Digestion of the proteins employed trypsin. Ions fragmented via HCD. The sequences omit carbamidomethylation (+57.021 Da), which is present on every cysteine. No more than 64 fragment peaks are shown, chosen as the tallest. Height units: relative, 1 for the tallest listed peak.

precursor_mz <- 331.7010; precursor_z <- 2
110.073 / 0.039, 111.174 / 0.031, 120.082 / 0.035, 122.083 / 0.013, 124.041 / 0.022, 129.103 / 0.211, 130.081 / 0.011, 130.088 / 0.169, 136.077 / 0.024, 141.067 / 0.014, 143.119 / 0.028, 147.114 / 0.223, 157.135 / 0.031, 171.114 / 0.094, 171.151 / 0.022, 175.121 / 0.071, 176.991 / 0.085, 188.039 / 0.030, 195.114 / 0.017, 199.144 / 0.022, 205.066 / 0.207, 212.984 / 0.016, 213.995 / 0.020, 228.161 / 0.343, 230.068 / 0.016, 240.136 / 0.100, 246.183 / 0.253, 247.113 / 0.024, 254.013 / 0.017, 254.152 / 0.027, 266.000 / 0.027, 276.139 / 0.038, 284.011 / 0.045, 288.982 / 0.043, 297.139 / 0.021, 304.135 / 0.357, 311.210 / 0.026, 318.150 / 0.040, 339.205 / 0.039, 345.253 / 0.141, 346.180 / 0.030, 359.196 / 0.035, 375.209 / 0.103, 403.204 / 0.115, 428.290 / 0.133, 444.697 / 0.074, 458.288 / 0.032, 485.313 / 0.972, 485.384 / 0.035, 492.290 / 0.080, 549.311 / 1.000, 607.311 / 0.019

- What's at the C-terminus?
  Lysine, written K.

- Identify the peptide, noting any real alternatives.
  #1 IGM(ox)VVK (secure, 99%)

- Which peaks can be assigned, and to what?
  {"129.103": "y1-H2O", "130.088": "y1-NH3", "143.119": "a2", "147.114": "y1", "171.114": "b2", "246.183": "y2", "254.152": "b3-CH4SO", "304.135": "internal GM(ox)V", "318.150": "b3", "345.253": "y3", "346.180": "internal M(ox)VV", "403.204": "internal GM(ox)VV", "428.290": "y4-CH4SO", "485.313": "y5-CH4SO", "492.290": "y4", "549.311": "y5"}